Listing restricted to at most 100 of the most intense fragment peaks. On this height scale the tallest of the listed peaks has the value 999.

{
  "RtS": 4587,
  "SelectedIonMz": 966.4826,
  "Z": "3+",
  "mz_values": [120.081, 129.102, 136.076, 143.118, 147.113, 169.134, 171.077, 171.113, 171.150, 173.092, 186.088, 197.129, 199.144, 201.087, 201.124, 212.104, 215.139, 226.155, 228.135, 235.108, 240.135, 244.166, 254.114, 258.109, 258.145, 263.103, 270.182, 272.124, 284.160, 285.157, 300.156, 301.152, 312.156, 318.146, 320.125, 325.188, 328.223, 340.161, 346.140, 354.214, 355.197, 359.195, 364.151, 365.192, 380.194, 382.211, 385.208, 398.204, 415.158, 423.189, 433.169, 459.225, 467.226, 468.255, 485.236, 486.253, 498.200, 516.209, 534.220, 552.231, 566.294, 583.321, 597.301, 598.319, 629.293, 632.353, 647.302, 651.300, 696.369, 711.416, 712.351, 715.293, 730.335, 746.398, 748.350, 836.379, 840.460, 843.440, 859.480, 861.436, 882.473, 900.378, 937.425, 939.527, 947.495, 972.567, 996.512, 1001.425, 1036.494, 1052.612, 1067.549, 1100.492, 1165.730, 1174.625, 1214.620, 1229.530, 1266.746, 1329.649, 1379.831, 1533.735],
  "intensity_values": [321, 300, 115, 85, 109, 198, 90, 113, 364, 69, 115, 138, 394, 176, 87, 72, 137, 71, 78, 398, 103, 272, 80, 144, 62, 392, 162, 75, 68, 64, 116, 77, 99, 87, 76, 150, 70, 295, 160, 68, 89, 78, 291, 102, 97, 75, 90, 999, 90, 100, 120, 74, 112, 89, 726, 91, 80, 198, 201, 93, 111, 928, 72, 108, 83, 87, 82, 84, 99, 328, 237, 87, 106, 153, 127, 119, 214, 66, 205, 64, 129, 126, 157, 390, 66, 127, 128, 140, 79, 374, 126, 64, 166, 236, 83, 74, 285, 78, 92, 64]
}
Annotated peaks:
y1 +K	147.113
y3 +M[Oxidation]E	423.189
y4 +E	552.231
y5 +Y	715.293
y7 +GQ	900.378
y8 +T	1001.425
y9 +V	1100.492
y10 +E	1229.530
b2 +NI	228.135
b3 +H	365.192
b6 +GPL	632.353
b7 +N	746.398
b8 +L	859.480
b9 +I	972.567
b11 +SD	1174.625
y1-18	129.102
y2-18	258.145
y3-64	359.195
y4-18	534.220
y5-64	651.300
y7-64	836.379
y8-64	937.425
y9-64	1036.494
Y immonium	136.076
Possible sequences: {"NIHGPLNLISDPVQGIEVTGQYEM[Oxidation]EK": "high"}
Modified residues: oxidation on M24
Formula: C126H201N33O43S
Monoisotopic mass: 2896.4277 Da
Mass error: -0.6 ppm
Explained intensity: 18%
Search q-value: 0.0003
Neutral mass: 2896.426 Da
Residues whose order the peaks leave open: N1-I2, G4-L6, S10-D11, P12-I16, G20-Q21, M24-E25

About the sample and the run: Proteins were digested with trypsin. MS instrument: Q Exactive | fragmentation: HCD.